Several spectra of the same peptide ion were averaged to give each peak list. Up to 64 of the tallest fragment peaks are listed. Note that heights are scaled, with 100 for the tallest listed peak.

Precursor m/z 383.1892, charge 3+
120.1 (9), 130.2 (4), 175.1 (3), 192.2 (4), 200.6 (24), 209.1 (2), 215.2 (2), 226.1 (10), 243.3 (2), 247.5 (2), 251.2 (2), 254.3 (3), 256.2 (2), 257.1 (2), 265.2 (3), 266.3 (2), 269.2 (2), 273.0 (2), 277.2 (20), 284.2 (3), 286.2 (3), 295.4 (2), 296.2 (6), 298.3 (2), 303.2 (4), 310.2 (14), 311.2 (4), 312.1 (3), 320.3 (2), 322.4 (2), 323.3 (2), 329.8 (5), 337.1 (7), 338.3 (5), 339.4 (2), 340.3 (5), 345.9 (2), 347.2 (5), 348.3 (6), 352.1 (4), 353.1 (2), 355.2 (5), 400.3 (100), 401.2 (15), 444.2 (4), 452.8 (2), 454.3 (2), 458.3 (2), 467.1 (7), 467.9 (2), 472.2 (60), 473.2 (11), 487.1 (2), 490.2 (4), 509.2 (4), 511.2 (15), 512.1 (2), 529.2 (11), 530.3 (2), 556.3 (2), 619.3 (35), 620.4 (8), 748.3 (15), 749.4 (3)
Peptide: VDWAFEPQR 99%
Modifications: none
Molecular formula: C53H74N14O15
Calculated monoisotopic mass: 1146.5458 Da
Intensity explained: 61%
Source protein: Enterobactin synthase component B (entB, P0ADI4)
Protein positions: 22-30
Fragment ions: 175.1 y1 +R | 303.2 y2 +Q | 400.3 y3 +P | 200.6 y3^2+ | 529.2 y4 +E | 265.2 y4^2+ | 472.2 b4 | 619.3 b5 +F | 310.2 b5^2+ | 748.3 b6 +E | 286.2 y2-17 | 120.1 immonium F | 473.2 b4 M+1 | 530.3 y4 M+1 | 620.4 b5 M+1 | 749.4 b6 M+1

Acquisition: Sample: Escherichia coli. Tandem mass spectra were obtained by CID. Low-resolution MS/MS; allow 0.5 m/z on fragment masses.